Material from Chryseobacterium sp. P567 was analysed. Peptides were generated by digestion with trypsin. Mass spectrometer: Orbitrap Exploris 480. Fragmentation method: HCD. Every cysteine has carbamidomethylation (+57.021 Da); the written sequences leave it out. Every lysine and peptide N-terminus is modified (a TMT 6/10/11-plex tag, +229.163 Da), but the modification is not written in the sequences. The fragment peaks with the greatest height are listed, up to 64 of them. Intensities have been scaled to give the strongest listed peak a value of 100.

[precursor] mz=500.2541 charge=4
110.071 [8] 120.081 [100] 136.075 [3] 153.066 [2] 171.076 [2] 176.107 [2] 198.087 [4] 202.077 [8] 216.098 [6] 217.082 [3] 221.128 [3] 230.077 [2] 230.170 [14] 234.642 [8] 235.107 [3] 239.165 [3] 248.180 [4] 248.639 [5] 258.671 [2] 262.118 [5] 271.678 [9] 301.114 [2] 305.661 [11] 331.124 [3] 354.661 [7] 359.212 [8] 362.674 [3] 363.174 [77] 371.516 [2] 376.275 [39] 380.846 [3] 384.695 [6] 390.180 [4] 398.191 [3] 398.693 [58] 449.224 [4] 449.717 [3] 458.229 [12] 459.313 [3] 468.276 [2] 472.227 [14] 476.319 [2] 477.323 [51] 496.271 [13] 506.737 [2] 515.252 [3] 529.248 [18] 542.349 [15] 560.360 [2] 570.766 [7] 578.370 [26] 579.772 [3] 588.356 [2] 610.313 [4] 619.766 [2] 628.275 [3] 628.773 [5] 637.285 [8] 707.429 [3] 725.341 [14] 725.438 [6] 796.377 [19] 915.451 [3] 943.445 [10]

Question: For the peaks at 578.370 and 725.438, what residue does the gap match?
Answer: The distance between the peaks is 147.068, which fits the residue mass of phenylalanine (F), 147.068.

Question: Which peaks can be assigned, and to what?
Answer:
- imm H, 110.071
- imm F, 120.081
- internal NT-H2O, 198.087
- internal NT, 216.098
- internal TD, 217.082
- internal ND, 230.077
- cleaved tag, 230.170
- y2^2+, 239.165
- b2^2+, 248.639
- internal FN, 262.118
- internal NDA, 301.114
- b3^2+, 305.661
- internal NTD, 331.124
- b4-NH3^2+, 354.661
- b1, 359.212
- b4^2+, 363.174
- y1, 376.275
- b5-NH3^2+, 390.180
- b5^2+, 398.693
- y2-H2O, 459.313
- a2, 468.276
- b6^2+, 472.227
- y2, 477.323
- b2, 496.271
- b7^2+, 529.248
- y3-H2O, 560.360
- b8-H2O^2+, 570.766
- y3, 578.370
- b8^2+, 579.772
- b3, 610.313
- b9-H2O^2+, 628.275
- b9-NH3^2+, 628.773
- b9^2+, 637.285
- y4-H2O, 707.429
- b4, 725.341
- y4, 725.438
- b5, 796.377
- a6, 915.451
- b6, 943.445

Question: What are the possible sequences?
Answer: EHNDAFNTDFTTK
Match confidence: near certain

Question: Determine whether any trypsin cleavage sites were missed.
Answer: No.